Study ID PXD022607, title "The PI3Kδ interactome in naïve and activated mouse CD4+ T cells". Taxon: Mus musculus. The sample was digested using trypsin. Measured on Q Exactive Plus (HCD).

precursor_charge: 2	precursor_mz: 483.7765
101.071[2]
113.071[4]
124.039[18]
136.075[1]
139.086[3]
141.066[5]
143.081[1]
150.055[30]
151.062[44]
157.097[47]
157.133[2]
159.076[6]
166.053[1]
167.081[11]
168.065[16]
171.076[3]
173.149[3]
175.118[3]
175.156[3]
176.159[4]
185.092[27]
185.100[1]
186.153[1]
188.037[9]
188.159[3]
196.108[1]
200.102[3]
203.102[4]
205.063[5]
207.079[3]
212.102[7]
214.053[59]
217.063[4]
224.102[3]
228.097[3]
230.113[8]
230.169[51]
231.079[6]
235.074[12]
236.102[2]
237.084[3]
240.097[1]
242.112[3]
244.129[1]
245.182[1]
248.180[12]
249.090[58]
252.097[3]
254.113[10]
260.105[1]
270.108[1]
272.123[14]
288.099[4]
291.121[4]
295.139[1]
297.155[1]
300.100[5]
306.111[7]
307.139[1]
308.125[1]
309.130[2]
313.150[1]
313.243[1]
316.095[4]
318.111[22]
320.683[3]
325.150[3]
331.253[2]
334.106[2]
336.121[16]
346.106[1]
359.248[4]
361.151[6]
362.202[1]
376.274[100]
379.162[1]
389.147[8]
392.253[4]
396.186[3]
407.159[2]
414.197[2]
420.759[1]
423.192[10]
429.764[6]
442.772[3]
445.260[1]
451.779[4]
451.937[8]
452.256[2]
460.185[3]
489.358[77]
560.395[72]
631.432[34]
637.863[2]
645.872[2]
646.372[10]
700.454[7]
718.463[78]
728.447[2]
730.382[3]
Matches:
- TM(ox)SAALK(tmt) (almost certain)
PTMs: oxidation on M2 and a TMT 6/10/11-plex tag on K7; Chemical formula: C38[13C]4H76N9[15N]O13S; Intensity explained: 60%; Backbone bonds with an ion: 5 of 6; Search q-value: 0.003; Protein's organism: Mus musculus
Explained peaks: y1+ +K(tmt) at 376.274, y2+ +L at 489.358, y3+ +A at 560.395, y4+ +A at 631.432, y5+ +S at 718.463, b2+ +TM(ox) at 249.090, b3+ +S at 336.121, b4+ +A at 407.159, y1-NH3+ at 359.248, y5-H2O+ at 700.454, b2-CH4SO+ at 185.092, b2-H2O+ at 231.079, b3-CH4SO+ at 272.123, b3-H2O+ at 318.111, b4-H2O+ at 389.147, b5-CH4SO+ at 414.197, b5-H2O+ at 460.185, a3+ at 308.125, a4+ at 379.162, prec-CH4SO++ at 451.779, int SA-H2O at 141.066, int AA at 143.081, int SA at 159.076, int M(ox)S-CO at 207.079, int SAA-H2O at 212.102, int M(ox)S-H2O at 217.063, int SAA at 230.113, int M(ox)S at 235.074, int M(ox)SA-H2O at 288.099, int M(ox)SA at 306.111, intact tag at 230.169